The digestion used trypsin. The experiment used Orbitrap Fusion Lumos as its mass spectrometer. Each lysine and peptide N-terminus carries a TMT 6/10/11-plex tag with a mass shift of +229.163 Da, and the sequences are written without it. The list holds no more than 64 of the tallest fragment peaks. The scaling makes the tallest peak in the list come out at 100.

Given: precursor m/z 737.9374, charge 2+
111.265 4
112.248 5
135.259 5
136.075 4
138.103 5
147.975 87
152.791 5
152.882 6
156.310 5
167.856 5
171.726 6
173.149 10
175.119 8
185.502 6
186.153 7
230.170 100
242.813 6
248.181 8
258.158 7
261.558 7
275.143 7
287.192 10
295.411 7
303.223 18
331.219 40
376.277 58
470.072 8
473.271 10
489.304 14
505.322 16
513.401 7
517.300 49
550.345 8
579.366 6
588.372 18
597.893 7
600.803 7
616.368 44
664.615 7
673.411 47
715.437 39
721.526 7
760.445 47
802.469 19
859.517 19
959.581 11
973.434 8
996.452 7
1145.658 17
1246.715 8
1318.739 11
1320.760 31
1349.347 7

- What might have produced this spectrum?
  TWVVSPAEK - 99%

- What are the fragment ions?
  m/z 376.28: y1
m/z 505.32: y2
m/z 673.41: y4
m/z 760.45: y5
m/z 859.52: y6
m/z 331.22: b1
m/z 517.30: b2
m/z 616.37: b3
m/z 715.44: b4
m/z 802.47: b5
m/z 303.22: a1
m/z 489.30: a2
m/z 588.37: a3
m/z 230.17: tag ion